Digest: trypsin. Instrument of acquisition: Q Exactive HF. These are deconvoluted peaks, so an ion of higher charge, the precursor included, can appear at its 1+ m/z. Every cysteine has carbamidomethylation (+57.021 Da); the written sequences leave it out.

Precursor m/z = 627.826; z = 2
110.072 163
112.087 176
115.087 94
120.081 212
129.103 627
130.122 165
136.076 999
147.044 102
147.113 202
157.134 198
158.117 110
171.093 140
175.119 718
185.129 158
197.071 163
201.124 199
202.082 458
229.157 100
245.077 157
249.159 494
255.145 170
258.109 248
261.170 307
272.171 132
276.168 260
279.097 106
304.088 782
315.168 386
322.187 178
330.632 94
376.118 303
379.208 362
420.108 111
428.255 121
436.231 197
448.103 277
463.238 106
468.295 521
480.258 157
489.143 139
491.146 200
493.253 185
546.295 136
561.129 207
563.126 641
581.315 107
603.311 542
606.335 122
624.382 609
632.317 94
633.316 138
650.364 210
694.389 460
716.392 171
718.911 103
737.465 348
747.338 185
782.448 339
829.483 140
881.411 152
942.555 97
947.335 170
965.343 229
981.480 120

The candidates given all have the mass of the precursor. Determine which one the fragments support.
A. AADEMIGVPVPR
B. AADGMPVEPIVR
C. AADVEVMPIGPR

A
b and y ions that find a matching peak: 6 for A, 3 for B and 3 for C.

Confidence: 98%
Annotation: 175.119 -> y1, 624.382 -> y6, 468.295 -> y4, 737.465 -> y7, 258.109 -> b3, 112.087 -> immonium R-17, 255.145 -> y2-17, 272.171 -> y2, 115.087 -> a2